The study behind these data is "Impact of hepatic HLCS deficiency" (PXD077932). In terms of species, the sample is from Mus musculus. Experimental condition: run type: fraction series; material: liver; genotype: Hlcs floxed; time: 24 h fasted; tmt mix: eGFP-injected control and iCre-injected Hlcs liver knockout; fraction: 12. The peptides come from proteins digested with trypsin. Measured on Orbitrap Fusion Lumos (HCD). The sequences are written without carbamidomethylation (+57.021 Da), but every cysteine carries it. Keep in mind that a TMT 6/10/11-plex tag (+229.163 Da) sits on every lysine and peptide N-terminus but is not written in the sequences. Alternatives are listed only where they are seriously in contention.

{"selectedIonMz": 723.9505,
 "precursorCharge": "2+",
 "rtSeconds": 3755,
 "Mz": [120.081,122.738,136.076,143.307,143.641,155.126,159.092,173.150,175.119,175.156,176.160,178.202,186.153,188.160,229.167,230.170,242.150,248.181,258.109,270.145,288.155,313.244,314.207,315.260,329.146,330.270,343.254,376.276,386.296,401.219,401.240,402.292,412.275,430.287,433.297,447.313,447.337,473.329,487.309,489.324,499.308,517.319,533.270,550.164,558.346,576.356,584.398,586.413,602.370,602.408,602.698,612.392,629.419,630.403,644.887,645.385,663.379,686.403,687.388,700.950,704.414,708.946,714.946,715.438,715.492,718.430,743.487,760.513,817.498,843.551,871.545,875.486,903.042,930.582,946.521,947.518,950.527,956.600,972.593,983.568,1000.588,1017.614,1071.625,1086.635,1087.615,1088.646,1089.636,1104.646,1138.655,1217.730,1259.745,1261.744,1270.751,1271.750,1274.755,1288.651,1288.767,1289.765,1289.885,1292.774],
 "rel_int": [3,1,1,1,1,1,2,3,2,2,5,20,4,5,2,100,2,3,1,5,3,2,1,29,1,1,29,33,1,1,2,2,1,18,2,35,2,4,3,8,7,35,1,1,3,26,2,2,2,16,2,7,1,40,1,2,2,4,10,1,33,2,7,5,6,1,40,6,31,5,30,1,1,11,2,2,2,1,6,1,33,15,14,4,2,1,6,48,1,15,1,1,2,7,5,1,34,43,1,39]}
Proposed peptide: ISSLLQEAK
Conf.: confident, 99%
Not ruled out: n/a
Formula: C59[13C]8H117N13[15N]2O19 | Error: +0.4 ppm | Matched intensity: 73% | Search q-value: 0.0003 | Source protein: Formimidoyltransferase-cyclodeaminase (Ftcd, Q91XD4) | Location: 518-526 | Protein's organism: Mus musculus | Order not fixed by the main ion series: none
Labelled peaks:
230.170 → intact tag
1104.646 → y8
630.403 → b4
743.487 → b5
517.319 → b3
447.313 → y2
704.414 → y4
1000.588 → b7
376.276 → y1
817.498 → y5
871.545 → b6
343.254 → b1
315.260 → a1
576.356 → y3
430.287 → b2
602.408 → a4
1017.614 → y7
1071.625 → b8
930.582 → y6
687.388 → y4-NH3
489.324 → a3
714.946 → prec-H2O^2+
499.308 → b3-H2O
612.392 → b4-H2O
972.593 → a7
715.492 → a5
715.438 → prec-NH3^2+
843.551 → a6
270.145 → internal-SSL-H2O
1086.635 → y8-H2O
686.403 → y4-H2O
288.155 → internal-SSL
558.346 → y3-H2O
401.240 → internal-SSLL
402.292 → a2
242.150 → internal-LQ
1087.615 → y8-NH3
412.275 → b2-H2O
258.109 → internal-QE
314.207 → internal-SLL
329.146 → internal-QEA
983.568 → b7-NH3